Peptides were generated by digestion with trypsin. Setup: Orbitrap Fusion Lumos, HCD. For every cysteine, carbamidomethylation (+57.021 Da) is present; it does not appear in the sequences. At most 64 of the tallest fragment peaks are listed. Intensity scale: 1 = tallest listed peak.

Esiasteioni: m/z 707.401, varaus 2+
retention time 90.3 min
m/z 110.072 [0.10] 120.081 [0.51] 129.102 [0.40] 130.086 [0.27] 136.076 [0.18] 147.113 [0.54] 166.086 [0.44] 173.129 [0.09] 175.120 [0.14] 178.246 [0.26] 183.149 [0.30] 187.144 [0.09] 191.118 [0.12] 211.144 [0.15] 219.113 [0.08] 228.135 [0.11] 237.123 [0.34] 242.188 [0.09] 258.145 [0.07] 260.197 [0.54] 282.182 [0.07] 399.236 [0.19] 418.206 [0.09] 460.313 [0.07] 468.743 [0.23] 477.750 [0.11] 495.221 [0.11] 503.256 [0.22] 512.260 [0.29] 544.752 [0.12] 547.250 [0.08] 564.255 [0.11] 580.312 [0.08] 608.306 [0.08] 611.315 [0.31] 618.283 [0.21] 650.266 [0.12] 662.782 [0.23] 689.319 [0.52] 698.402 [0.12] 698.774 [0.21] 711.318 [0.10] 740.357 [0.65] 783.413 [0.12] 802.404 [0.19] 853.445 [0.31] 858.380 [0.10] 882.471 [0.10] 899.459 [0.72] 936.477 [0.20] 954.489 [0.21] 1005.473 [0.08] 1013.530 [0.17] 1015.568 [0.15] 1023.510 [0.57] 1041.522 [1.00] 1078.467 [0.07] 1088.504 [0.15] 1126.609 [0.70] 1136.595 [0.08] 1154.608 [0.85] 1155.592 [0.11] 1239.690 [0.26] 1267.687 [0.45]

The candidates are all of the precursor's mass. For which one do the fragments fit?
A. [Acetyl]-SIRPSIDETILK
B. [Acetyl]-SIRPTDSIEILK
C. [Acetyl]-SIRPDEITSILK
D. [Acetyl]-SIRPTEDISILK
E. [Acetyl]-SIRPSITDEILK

The answer is [Acetyl]-SIRPDEITSILK, option C. b and y ions matched in the spectrum: 7 for A, 7 for B, 13 for C, 10 for D and 7 for E.

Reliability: 0.99
Assigned peaks: {"b9": 1041.522, "b10": 1154.608, "a10": 1126.609, "b6": 740.357, "b9-H2O": 1023.510, "y2": 260.197, "y1": 147.113, "b11": 1267.687, "y1-H2O": 129.102, "b7": 853.445, "b5": 611.315, "b9-H2O 2+": 512.260, "y1-NH3": 130.086, "a11": 1239.690, "b8-H2O 2+": 468.743, "b8": 954.489, "b8-H2O": 936.477, "b3": 399.236, "a9": 1013.530, "y9": 1015.568, "precursor-H2O 2+": 698.402, "b8 2+": 477.750, "y2-H2O": 242.188, "b10-H2O": 1136.595, "y4": 460.313}